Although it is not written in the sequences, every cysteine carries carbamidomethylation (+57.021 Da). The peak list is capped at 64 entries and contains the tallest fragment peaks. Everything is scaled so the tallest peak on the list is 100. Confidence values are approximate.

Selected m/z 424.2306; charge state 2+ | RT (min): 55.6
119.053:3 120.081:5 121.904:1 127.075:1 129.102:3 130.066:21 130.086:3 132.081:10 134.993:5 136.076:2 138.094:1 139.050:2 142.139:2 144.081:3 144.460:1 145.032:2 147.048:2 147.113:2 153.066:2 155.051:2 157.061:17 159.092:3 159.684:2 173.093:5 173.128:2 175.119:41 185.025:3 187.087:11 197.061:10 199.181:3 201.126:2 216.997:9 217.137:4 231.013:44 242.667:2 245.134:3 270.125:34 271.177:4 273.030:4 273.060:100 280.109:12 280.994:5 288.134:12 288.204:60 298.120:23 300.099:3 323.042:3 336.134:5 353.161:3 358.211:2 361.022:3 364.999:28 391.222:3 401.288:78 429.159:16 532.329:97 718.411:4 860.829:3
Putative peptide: EWMLIR - high, 99%
Molecular formula: C39H62N10O9S
Precursor error: +5.2 ppm
Species: Homo sapiens
What each peak is: 175.119 = y1; 288.204 = y2; 401.288 = y3; 532.329 = y4; 718.411 = y5; 271.177 = y2-17; 298.120 = b2-18; 429.159 = b3-18; 288.134 = a2; 217.137 = internal ML-28; 245.134 = internal ML; 159.092 = imm W

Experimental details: The sample analysed here came from Homo sapiens. The digesting enzyme was trypsin. Fragmentation technique: HCD.